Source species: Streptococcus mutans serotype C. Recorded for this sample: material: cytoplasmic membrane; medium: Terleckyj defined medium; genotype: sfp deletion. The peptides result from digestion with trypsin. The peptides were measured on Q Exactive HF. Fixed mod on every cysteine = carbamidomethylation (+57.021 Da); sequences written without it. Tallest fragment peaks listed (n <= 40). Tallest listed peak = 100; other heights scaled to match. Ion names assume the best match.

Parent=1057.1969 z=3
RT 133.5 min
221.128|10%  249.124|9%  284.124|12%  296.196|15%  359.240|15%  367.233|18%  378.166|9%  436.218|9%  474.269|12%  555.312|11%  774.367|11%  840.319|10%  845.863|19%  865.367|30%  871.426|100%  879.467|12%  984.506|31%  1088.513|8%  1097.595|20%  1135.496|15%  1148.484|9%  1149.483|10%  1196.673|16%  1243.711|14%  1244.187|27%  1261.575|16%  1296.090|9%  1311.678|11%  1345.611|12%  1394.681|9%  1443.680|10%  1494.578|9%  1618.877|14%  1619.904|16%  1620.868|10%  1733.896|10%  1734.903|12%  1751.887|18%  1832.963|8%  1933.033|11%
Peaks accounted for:
359.240,y3 +AIR
474.269,y4 +D
774.367,y7 +AND
871.426,y8 +P
436.218,y8++
984.506,y9 +I
1097.595,y10 +I
1196.673,y11 +V
1311.678,y12 +D
1751.887,y16
1296.090,y24++
1345.611,y25++ +V
1443.680,y27++ +PV
1733.896,y16-H2O
296.196,internal PVV
367.233,internal GIPV
1734.903,y16-H2O 13C
Proposed peptides:
1) LGIPVVAMVDTNADPDDIDVIIPANDDAIR with a sodium ion in place of a proton (+21.982 Da); the site is not settled (0.40)
2) something else (0.60)
Neutral mass: 3168.569 Da